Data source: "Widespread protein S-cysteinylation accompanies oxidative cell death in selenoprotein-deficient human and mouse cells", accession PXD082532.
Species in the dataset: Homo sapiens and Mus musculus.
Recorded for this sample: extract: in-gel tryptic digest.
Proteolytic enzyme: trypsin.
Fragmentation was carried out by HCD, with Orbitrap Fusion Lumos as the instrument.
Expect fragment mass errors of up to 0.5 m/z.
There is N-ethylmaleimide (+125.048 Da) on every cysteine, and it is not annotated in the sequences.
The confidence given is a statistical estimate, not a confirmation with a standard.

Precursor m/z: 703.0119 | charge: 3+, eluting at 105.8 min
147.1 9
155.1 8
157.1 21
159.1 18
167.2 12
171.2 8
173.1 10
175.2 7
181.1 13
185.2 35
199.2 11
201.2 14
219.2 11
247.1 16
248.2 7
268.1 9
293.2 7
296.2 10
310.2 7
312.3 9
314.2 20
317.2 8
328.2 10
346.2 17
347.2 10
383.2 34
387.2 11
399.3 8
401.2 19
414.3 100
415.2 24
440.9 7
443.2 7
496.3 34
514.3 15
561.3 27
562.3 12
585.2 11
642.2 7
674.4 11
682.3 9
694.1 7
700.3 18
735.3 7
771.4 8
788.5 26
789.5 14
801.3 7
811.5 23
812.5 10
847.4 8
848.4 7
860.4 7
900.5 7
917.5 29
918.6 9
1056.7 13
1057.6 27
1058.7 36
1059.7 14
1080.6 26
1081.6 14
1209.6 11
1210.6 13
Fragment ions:
147.1  y1
317.2  y3
159.1  y3++
414.3  y4
561.3  y5
674.4  y6
788.5  y7
917.5  y8
1080.6  y9
1209.6  y10
185.2  b2
314.2  b3
401.2  b4
201.2  b4++
514.3  b5
585.2  b6
293.2  b6++
700.3  b7
399.3  b8++
847.4  b15++
771.4  y7-NH3
900.5  y8-NH3
167.2  b2-H2O
296.2  b3-H2O
383.2  b4-H2O
496.3  b5-H2O
682.3  b7-H2O
440.9  b9-H2O++
157.1  a2
415.2  y4 iso1
562.3  y5 iso1
789.5  y7 iso1
918.6  y8 iso1
1081.6  y9 iso1
Best hit: [Acetyl]-AAESLADPTEYENLFPGLK (probable, 85%)
Modifications: acetylation on the N-terminus
Elemental formula: C95H143N21O33
Theoretical neutral mass: 2106.0157 Da
Error: -0.9 ppm
Share of listed intensity explained: 65%
Cleavages seen: 16 of 18
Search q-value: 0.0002
Measured neutral mass: 2106.014 Da
Stretches of unproven order: A1-A2, G17-L18